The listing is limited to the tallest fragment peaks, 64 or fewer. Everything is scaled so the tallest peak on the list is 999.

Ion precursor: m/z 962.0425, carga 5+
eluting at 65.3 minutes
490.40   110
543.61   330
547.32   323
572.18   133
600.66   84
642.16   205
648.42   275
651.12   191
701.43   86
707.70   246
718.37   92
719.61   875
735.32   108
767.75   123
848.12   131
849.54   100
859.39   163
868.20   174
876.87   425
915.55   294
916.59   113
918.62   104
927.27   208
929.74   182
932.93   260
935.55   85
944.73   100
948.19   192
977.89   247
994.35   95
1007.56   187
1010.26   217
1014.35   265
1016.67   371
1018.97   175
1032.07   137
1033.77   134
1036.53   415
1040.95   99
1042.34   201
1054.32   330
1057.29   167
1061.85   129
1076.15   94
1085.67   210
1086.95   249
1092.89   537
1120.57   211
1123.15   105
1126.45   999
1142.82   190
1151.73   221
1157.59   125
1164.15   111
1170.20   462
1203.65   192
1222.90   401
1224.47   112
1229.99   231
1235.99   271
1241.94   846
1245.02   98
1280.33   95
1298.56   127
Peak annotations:
mz,ion
490.40,y2 +NK(tmt)
547.32,y3 +G
735.32,y5 +ST
849.54,y6 +N
1222.90,y9 +EDE
848.12,y11 2+ +K(tmt)D
876.87,y12 2+ +G
927.27,y13 2+ +T
1042.34,y15 2+ +ET
719.61,b5
915.55,b7 +PV
1085.67,b8 +K(ac)
543.61,b8 2+
1142.82,b9 +G
572.18,b9 2+
600.66,b10 2+ +G
651.12,b11 2+ +T
701.43,b5-H2O
648.42,y4 or b4
916.59,b7 isotope
Best match: (tmt)-DSESAPVK(ac)GGTMTDLDEQEDESMETTGK(tmt)DEDENSTGNK(tmt), probability 0.99
PTMs: a TMT 6/10/11-plex tag on the N-terminus, acetylation on K8, a TMT 6/10/11-plex tag on K28 and a TMT 6/10/11-plex tag on K38
Monoisotopic mass: 4805.1747 Da
Error: +0.3 ppm
Share of listed intensity explained: 32%
Organism: Homo sapiens

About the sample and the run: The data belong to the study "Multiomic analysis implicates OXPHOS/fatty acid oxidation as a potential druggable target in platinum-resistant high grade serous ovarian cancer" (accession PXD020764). organism=Homo sapiens. Recorded for this sample: material: cells; health: high grade serous ovarian cancer; extract: acetyl-lysine peptide enrichment (acetylome); multiplexed conditions: cell line pairs (platinum-sensitive and resistant), carboplatin 8 h, 24 h or vehicle, plus bridge channel. Peptides were produced with trypsin as the protease. The mass spectrometer used was Orbitrap Fusion, with CID as the fragmentation method. MS2 resolution: low (0.5 m/z tolerance).